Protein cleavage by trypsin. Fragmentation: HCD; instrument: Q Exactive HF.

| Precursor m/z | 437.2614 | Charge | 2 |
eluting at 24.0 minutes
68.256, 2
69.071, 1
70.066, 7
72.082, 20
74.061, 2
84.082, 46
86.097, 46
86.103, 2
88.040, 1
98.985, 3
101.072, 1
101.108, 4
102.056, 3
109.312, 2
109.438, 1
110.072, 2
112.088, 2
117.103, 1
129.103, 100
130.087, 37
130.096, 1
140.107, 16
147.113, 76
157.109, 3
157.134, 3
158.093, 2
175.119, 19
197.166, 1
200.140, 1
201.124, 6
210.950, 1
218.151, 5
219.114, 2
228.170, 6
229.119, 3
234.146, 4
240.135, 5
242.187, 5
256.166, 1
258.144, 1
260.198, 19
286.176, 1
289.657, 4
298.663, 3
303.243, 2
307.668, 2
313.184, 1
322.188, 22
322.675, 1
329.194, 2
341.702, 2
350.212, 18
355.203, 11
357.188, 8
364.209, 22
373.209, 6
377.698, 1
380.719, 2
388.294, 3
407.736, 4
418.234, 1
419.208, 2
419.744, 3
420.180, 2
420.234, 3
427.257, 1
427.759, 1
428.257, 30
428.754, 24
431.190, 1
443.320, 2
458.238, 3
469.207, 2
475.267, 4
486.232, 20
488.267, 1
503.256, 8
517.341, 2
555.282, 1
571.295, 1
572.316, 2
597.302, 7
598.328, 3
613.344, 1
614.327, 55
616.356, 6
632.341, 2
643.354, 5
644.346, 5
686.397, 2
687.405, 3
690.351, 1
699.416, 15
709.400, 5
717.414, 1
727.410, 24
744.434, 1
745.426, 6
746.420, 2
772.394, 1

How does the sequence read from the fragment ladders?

The precursor at m/z 437.2614 with charge 2+ has a neutral mass of 872.508 Da.

From the C-terminus, the y series, with water plus one proton (19.018) as its origin:
y1 147.113: +128.095 = K
y2 260.198: +113.085 = L/I
y3 388.294: +128.096 = K
y4 517.341: +129.047 = E
y6 717.414: +200.073 = a gap consistent with A + E, or C + P
Taking the last y ion from MH+ leaves 156.10 = R

Here is the b series, read from the N-terminus and starting from a proton (1.007):
b ion 357.188: +356.181 = a gap of unknown composition
b ion 486.232: +129.044 = E
b ion 614.327: +128.095 = K
b ion 727.410: +113.083 = L/I
Spacing between the final b ion and MH+ minus water: 128.09 = K

These singly charged ions give only part of the sequence: R[gap 200.073]EKLK. Read L as L or I.

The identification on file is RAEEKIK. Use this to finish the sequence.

200.073 = AE (calculated 200.080)
Whole peptide: calculated 872.508 Da, measured 872.508.

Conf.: 99%
Ions assigned: y1 147.113 | y2 260.198 | y3 388.294 | y4 517.341 | y6 717.414 | b3 357.188 | b4 486.232 | b5 614.327 | b5++ 307.668 | b6 727.410 | b6++ 364.209 | y1-H2O 129.103 | y1-NH3 130.087 | y2-H2O 242.187 | b4-NH3 469.207 | b5-NH3 597.302 | b5-H2O++ 298.663 | b6-H2O 709.400 | b6-H2O++ 355.203 | a3 329.194 | a4 458.238 | a6 699.416 | p-H2O++ 428.257 | p-NH3++ 428.754 | internal EK-H2O 240.135 | internal EK 258.144 | imm. K-NH3 84.082 | imm. L/I 86.097 | imm. K 101.108 | imm. E 102.056 | imm. R-NH3 112.088